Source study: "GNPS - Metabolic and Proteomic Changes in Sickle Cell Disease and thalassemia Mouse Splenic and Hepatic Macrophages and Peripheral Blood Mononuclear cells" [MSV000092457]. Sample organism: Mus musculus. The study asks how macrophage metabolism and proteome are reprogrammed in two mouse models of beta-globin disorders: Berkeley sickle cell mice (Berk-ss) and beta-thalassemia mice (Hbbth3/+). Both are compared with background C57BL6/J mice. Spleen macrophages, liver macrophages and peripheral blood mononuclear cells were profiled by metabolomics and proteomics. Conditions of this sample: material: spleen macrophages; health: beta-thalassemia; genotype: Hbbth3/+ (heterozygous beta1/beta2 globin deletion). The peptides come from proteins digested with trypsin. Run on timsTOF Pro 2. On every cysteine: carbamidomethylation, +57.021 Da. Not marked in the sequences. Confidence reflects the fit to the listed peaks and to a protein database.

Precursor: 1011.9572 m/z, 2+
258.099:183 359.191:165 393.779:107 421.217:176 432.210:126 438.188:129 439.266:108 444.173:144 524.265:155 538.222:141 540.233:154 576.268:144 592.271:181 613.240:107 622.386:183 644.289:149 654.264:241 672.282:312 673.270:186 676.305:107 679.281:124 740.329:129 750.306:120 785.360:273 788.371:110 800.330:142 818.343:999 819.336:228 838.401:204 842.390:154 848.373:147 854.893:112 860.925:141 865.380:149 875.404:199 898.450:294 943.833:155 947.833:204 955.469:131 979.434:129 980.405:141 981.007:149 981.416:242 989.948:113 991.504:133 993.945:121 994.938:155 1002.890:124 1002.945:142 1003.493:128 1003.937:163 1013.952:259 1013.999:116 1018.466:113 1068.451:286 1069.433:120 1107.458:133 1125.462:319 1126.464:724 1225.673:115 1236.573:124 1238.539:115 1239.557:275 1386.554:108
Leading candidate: LDQEDALLGSYPVDDGCR
Confidence: 90%
Mods: only the fixed ones; Molecular formula: C84H131N23O33S; Monoisotopic mass: 2021.9000 Da; Precursor error: -0.1 ppm; Cleavages seen: 6 of 17; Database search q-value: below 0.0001; Species: Mus musculus; Residues whose order the peaks leave open: L1-A6, P12-R18
Peaks accounted for:
818.343: y7
981.416: y8
1068.451: y9
1125.462: y10
1238.539: y11
672.282: b6
785.360: b7
898.450: b8
955.469: b9
800.330: y7-H2O
1107.458: y10-H2O
654.264: b6-H2O
644.289: a6
1002.945: precursor-H2O++
444.173: internal QEDA